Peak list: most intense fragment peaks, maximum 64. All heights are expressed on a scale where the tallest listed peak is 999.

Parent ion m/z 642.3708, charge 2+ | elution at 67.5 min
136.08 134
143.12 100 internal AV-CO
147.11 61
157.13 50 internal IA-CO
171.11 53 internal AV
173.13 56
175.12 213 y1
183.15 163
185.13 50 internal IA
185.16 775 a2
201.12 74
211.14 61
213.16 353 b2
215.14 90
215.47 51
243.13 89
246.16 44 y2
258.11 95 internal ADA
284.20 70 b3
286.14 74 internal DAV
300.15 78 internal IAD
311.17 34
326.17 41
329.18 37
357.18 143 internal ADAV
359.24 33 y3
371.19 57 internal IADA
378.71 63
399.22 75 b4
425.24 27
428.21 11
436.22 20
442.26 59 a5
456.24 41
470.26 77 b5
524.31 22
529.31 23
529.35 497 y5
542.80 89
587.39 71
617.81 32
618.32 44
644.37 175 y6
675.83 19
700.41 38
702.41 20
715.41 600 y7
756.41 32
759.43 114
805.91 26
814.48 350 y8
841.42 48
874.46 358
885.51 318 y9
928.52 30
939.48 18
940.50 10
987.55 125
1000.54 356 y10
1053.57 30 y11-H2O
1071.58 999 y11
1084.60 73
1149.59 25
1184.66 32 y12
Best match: VIADAVADGLLAR
Assignment confidence: high
Other contenders: none in contention
Modified residues: none
Precursor error: +2.0 ppm
Share of listed intensity explained: 72%
Residues the ladder does not order: G9-L10

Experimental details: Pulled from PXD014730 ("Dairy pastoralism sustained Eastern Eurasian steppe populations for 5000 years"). Sample details: organism: Homo sapiens (ancient); material: dental calculus; extract: demineralized, SP3 protein extraction. Protease used: trypsin. Which instrument? Q Exactive.